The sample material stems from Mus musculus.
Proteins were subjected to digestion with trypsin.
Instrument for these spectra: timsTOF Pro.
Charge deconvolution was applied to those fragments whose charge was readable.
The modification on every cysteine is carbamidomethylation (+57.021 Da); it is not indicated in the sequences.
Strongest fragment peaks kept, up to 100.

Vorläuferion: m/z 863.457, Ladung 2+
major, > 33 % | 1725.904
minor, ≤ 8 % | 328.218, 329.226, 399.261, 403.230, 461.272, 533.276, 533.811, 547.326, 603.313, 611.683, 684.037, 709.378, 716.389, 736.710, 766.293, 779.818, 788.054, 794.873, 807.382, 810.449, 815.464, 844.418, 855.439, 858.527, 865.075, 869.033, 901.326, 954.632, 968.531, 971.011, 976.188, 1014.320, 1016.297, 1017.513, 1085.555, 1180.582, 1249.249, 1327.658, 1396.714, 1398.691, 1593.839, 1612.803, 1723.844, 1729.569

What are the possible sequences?
  IK(hib)AFYSDVIAEDLR: strong, 90%

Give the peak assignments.
1725.904 -> precursor, 1017.513 -> y9, 399.261 -> b3, 1612.803 -> y13, 1180.582 -> y10, 603.313 -> y5, 403.230 -> y3, 815.464 -> y7, 709.378 -> b5, 328.218 -> b2, 716.389 -> y6, 1398.691 -> y12, 1327.658 -> y11

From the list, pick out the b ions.
b2, b3 and b5.

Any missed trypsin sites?
None.

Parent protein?
Solute carrier family 12 member 3 (Slc12a3, P59158), residues 703 to 716.

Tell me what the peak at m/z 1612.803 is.
The peak at m/z 1612.803 belongs to y13, i.e. the last 13 residues (KAFYSDVIAEDLR), charge 1+.